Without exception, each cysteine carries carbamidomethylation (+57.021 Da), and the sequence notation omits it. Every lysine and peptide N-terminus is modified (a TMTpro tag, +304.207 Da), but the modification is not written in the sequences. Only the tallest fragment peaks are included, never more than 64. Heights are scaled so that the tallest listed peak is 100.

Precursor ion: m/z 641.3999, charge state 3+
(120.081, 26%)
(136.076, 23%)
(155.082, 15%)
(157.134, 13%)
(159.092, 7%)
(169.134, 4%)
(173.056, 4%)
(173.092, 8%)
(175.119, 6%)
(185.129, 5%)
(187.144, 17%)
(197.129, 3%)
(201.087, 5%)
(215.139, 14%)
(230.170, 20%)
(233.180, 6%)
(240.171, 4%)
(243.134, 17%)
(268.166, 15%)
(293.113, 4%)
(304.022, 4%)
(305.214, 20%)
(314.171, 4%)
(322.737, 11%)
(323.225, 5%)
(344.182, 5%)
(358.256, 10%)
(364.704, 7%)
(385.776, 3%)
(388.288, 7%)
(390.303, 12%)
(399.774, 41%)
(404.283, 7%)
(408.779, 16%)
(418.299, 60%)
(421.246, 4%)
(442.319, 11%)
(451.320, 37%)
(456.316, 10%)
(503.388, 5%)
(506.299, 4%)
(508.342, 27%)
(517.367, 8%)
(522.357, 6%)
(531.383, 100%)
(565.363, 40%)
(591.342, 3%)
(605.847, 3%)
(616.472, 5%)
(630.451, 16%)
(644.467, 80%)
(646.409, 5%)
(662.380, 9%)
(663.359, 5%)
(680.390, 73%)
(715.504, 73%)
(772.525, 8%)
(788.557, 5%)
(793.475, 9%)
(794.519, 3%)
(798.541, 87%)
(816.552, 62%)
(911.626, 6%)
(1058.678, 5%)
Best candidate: LLLATIEAIN[+0.9840]GGK
P(correct): 99%
Precursor error: +1.7 ppm
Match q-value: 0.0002
Protein's organism: Rattus norvegicus
Explained peaks:
(120.081, 26%) = ?
(136.076, 23%) = ?
(155.082, 15%) = internal AT-H2O
(157.134, 13%) = internal LA-CO
(159.092, 7%) = ?
(169.134, 4%) = ?
(173.056, 4%) = internal N[+0.9840]G
(173.092, 8%) = internal AT
(175.119, 6%) = ?
(185.129, 5%) = internal LA
(187.144, 17%) = internal TI-CO
(197.129, 3%) = internal TI-H2O
(201.087, 5%) = internal EA
(215.139, 14%) = internal TI
(230.170, 20%) = ?
(233.180, 6%) = ?
(240.171, 4%) = ?
(243.134, 17%) = internal IE
(268.166, 15%) = ?
(293.113, 4%) = ?
(304.022, 4%) = ?
(305.214, 20%) = tag ion
(314.171, 4%) = internal IEA
(322.737, 11%) = ?
(323.225, 5%) = ?
(344.182, 5%) = internal TIE
(358.256, 10%) = ?
(364.704, 7%) = ?
(385.776, 3%) = ?
(388.288, 7%) = ?
(390.303, 12%) = a1
(399.774, 41%) = ?
(404.283, 7%) = ?
(408.779, 16%) = ?
(418.299, 60%) = b1
(421.246, 4%) = ?
(442.319, 11%) = ?
(451.320, 37%) = y1
(456.316, 10%) = ?
(503.388, 5%) = a2
(506.299, 4%) = ?
(508.342, 27%) = y2
(517.367, 8%) = ?
(522.357, 6%) = ?
(531.383, 100%) = b2
(565.363, 40%) = y3
(591.342, 3%) = ?
(605.847, 3%) = ?
(616.472, 5%) = a3
(630.451, 16%) = ?
(644.467, 80%) = b3
(646.409, 5%) = ?
(662.380, 9%) = y4-H2O
(663.359, 5%) = y4-NH3
(680.390, 73%) = y4
(715.504, 73%) = b4
(772.525, 8%) = ?
(788.557, 5%) = a5
(793.475, 9%) = y5
(794.519, 3%) = ?
(798.541, 87%) = b5-H2O
(816.552, 62%) = b5
(911.626, 6%) = b6-H2O
(1058.678, 5%) = b7

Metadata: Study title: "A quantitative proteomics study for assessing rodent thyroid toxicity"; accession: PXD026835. Origin (species): Rattus norvegicus. Recorded for this sample: strain: Wistar (RjHan:WI), male; material: liver; fraction: 1. Proteolysis: trypsin. Fragmentation by HCD; spectra measured on Q Exactive HF.